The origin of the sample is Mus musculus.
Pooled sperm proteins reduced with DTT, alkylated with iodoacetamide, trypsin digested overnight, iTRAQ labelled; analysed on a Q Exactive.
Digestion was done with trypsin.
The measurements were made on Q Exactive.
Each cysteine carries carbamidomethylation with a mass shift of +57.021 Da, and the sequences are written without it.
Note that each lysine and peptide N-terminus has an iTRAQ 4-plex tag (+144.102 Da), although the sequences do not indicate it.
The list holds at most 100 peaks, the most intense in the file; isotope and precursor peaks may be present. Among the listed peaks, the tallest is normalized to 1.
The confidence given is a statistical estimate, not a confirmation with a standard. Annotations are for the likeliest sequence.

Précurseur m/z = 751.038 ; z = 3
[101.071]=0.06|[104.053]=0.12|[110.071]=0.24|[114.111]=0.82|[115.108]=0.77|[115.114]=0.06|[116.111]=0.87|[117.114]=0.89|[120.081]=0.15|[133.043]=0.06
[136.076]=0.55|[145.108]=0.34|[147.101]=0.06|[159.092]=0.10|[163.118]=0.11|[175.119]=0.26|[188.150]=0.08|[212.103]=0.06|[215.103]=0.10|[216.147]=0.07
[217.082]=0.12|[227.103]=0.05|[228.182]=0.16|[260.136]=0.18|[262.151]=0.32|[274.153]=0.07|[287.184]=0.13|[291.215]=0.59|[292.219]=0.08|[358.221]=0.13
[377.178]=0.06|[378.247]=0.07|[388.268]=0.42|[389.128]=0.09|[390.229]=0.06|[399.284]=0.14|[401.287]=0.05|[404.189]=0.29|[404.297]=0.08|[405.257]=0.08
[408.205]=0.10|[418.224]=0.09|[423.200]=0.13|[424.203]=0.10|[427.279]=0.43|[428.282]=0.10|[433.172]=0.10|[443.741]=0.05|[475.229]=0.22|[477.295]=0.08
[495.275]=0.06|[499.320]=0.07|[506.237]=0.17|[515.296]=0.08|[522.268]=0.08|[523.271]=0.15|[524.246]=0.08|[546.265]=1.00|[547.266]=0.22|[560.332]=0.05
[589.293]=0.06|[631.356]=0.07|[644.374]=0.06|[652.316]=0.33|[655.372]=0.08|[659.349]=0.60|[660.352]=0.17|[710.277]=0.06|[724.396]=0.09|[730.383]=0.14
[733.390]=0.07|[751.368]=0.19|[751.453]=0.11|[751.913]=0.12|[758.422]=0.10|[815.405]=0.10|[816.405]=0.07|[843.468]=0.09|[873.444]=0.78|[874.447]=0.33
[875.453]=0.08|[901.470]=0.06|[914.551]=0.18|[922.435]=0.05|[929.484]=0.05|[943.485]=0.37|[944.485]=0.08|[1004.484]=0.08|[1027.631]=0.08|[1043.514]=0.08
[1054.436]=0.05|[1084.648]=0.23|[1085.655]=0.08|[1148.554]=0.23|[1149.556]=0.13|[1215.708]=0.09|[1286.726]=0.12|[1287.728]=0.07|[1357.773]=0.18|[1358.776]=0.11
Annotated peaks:
y9+: 1148.554
b3+ +SGD: 404.189
b4+ +A: 475.229
b5+ +A: 546.265
b6+ +I: 659.349
b7+ +V: 758.422
b8+ +D: 873.444
b9+ +M: 1004.484
y2-H2O+: 217.082
a6+: 631.356
internal PGK: 427.279
internal PGKPM: 655.372
internal PGKPMC: 815.405
imm(M): 104.053
imm(C(cam)): 133.043
intact tag: 145.108
tag reporter: 114.111
tag reporter: 115.108
tag reporter: 115.114
tag reporter: 116.111
tag reporter: 117.114
internal PGK 13C: 428.282
b5+ 13C: 547.266
b6+ 13C: 660.352
internal PGKPMC 13C: 816.405
b8+ 13C: 874.447
b8+ 13C2: 875.453
y9+ 13C: 1149.556
Match: SGDAAIVDMVPGKPMCVES (99%)
Mods: only the fixed ones | Elemental formula: C89[13C]6H159N23[15N]2O31S3 | Calculated mass: 2250.0938 Da | Share of listed intensity explained: 50% | Bond coverage: 8 of 18 | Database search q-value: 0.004 | Protein's organism: Mus musculus | Precursor neutral mass: 2250.092 Da | Residues the ladder does not order: S1-D3, P11-S19